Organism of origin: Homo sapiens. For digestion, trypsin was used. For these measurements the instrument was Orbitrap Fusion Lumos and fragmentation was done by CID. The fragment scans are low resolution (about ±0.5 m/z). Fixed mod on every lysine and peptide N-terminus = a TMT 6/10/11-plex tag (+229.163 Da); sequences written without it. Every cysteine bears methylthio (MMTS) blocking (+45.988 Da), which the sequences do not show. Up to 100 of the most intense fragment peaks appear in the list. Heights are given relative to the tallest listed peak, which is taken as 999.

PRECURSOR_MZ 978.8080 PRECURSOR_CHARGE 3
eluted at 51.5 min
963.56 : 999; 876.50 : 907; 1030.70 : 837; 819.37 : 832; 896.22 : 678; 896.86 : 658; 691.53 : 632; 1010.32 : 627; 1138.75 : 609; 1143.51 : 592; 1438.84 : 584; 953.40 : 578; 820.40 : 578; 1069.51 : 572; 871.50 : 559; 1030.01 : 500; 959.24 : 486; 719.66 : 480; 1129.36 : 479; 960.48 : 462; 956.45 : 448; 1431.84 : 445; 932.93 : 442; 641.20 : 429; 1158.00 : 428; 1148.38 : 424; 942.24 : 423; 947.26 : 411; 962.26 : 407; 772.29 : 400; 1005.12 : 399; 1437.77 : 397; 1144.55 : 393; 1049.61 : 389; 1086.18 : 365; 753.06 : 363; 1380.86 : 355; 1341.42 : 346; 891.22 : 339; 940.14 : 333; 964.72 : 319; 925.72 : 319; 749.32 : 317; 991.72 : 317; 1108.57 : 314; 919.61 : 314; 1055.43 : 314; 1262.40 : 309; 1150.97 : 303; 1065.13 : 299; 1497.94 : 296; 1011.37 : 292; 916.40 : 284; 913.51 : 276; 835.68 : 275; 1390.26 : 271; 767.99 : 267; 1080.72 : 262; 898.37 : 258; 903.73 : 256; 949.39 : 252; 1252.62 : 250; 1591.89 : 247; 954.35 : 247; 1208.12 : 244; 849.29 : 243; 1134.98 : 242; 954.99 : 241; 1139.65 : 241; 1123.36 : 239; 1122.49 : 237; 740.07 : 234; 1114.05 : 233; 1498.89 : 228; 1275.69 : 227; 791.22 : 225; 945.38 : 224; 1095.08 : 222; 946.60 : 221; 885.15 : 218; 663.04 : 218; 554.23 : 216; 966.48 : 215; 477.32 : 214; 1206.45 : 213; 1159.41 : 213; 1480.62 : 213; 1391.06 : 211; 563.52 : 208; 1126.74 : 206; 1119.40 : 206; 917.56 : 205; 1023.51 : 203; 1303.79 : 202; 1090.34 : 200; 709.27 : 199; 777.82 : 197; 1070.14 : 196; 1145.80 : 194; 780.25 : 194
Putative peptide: GFSGLQGPP(ox)GPP(ox)GSP(ox)GEQGPSGASGPAGPR, probability 35%; none of these, probability 65%
Measured neutral mass: 2933.402 Da
What each peak is: y11++ at 477.32 | y6 at 554.23 | y7 at 641.20 | y15++ at 663.04 | y16++ at 719.66 | y18++ at 791.22 | b6 at 819.37 | b7 at 876.50 | y20++ at 896.22 | y11 at 953.40 | y11 isotope at 954.35 | b19++ at 991.72 | y12 at 1010.32 | y12 isotope at 1011.37 | y23++ at 1030.01 | y25++ at 1122.49 | b10 at 1143.51 | b10 isotope at 1144.55 | b27++ at 1303.79 | b29++ at 1380.86 | y16 at 1437.77 | b14-NH3 at 1480.62